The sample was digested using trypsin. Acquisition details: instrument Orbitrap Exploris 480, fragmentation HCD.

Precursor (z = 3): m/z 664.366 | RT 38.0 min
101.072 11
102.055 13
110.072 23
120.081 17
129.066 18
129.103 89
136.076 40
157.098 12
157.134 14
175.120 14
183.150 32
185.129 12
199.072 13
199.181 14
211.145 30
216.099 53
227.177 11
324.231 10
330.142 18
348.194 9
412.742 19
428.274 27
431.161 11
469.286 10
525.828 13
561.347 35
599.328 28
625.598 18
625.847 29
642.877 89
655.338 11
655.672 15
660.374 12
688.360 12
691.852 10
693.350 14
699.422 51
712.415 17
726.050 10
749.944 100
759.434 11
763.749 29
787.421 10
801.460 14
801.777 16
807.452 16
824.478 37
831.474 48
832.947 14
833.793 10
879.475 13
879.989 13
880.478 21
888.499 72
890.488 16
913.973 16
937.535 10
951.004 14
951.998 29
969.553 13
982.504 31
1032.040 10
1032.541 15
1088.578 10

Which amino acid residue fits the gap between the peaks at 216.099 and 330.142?
Observed difference: 114.043. Matching residue: asparagine (N). Residue mass: 114.043.

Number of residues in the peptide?
It has 17 residues.

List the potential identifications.
TNNYTLYALLPLADRPR (99%)

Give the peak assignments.
136.08 -> immonium Y, 157.13 -> int. AL-CO, 175.12 -> y(1), 183.15 -> int. LP-CO, 185.13 -> int. AL, 199.07 -> b(2)-NH3, 199.18 -> int. LL-CO, 211.15 -> int. LP, 216.10 -> b(2), 227.18 -> int. LL, 324.23 -> int. LLP, 330.14 -> b(3), 348.19 -> int. LYA, 412.74 -> y(7)^2, 428.27 -> y(3), 469.29 -> y(8)^2, 525.83 -> y(9)^2, 561.35 -> y(10)^2, 642.88 -> y(11)^2, 699.42 -> y(12)^2, 749.94 -> y(13)^2, 807.45 -> y(7)-NH3, 824.48 -> y(7), 831.47 -> y(14)^2, 879.99 -> y(15)-NH3^2, 888.50 -> y(15)^2

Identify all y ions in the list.
y1, y3, y7, y8, y9, y10, y11, y12, y13, y14 and y15.

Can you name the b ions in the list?
b2 and b3.